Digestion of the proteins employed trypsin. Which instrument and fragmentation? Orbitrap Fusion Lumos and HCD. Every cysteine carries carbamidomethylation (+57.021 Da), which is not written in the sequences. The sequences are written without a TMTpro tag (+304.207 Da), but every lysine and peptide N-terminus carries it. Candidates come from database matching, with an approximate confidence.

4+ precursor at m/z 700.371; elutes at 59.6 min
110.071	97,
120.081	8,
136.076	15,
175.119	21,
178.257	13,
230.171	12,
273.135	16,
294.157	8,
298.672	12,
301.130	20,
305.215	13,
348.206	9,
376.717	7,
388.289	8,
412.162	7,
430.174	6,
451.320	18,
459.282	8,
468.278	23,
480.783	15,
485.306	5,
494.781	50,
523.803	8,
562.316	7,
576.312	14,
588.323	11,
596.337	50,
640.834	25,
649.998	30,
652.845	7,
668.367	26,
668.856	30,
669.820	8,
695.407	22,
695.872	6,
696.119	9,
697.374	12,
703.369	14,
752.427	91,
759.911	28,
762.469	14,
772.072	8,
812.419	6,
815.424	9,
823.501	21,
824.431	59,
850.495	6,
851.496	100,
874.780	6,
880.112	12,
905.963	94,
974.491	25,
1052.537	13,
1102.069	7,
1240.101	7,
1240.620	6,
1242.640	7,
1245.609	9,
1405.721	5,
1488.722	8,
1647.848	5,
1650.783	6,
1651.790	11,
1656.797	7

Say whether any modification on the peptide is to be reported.
Modifications to report: none.

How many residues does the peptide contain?
Residue count: 17.

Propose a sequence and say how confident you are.
YQVGVHYELTEEEKFYR
Estimated confidence: 99%
Other candidates: nothing close

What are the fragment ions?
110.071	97 H immonium,
120.081	8 F immonium,
136.076	15 Y immonium,
175.119	21 y1,
178.257	13 n/a,
230.171	12 n/a,
273.135	16 internal HY-CO,
294.157	8 internal GVH,
298.672	12 n/a,
301.130	20 internal HY,
305.215	13 tag ion,
348.206	9 n/a,
376.717	7 n/a,
388.289	8 n/a,
412.162	7 internal HYE-H2O,
430.174	6 internal HYE,
451.320	18 n/a,
459.282	8 y4^2,
468.278	23 b1,
480.783	15 n/a,
485.306	5 n/a,
494.781	50 b6^2,
523.803	8 y5^2,
562.316	7 n/a,
576.312	14 b7^2,
588.323	11 y6^2,
596.337	50 b2,
640.834	25 b8^2,
649.998	30 y12^3,
652.845	7 y7^2,
668.367	26 n/a,
668.856	30 n/a,
669.820	8 n/a,
695.407	22 b3,
695.872	6 parent-H2O^4,
696.119	9 parent-NH3^4,
697.374	12 b9^2,
703.369	14 y8^2,
752.427	91 b4,
759.911	28 y9^2,
762.469	14 n/a,
772.072	8 b14^3,
812.419	6 b11^2,
815.424	9 y10-H2O^2,
823.501	21 a5,
824.431	59 y10^2,
850.495	6 n/a,
851.496	100 b5,
874.780	6 n/a,
880.112	12 n/a,
905.963	94 y11^2,
974.491	25 y12^2,
1052.537	13 y14^2,
1102.069	7 y15^2,
1240.101	7 n/a,
1240.620	6 n/a,
1242.640	7 n/a,
1245.609	9 n/a,
1405.721	5 y8,
1488.722	8 n/a,
1647.848	5 y10,
1650.783	6 n/a,
1651.790	11 n/a,
1656.797	7 n/a

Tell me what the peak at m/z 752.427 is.
The identity of the m/z 752.427 peak is b4: the first 4 residues (YQVG), charge 1+.

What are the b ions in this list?
b1, b2, b3, b4, b5, b6, b7, b8, b9, b11 and b14.

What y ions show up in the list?
y1, y4, y5, y6, y7, y8, y9, y10, y11, y12, y14 and y15.